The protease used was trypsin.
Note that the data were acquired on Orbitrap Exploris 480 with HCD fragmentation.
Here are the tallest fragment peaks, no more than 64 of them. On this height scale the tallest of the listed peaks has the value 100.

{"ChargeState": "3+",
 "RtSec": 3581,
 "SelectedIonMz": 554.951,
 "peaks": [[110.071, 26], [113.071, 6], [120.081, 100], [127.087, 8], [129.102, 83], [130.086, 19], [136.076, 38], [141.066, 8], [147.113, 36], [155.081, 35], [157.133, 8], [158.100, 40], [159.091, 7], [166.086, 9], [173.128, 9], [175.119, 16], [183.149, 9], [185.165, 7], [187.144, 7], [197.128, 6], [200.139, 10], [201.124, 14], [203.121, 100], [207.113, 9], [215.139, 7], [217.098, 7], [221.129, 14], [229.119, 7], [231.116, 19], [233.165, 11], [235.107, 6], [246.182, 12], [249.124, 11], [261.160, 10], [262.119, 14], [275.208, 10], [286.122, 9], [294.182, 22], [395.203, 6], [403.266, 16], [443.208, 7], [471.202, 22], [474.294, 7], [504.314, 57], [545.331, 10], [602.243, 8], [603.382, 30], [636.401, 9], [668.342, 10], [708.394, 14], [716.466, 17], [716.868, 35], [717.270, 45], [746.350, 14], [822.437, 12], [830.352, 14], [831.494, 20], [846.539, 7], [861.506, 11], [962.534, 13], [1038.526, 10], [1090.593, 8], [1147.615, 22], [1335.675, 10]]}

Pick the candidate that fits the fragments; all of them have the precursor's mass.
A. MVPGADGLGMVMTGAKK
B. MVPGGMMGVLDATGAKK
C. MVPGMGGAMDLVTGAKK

C (MVPGMGGAMDLVTGAKK).

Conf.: 99%
Fragment ions: {"129.10": "y1-H2O", "130.09": "y1-NH3", "147.11": "y1", "203.12": "a2", "231.12": "b2", "275.21": "y2", "286.12": "int PGM", "403.27": "y4", "471.20": "int PGMGGA", "504.31": "y5", "603.38": "y6", "668.34": "y14(2+)", "716.47": "y7", "716.87": "y15(2+)", "831.49": "y8", "962.53": "y9", "1090.59": "y11", "1147.62": "y12", "1335.68": "y14"}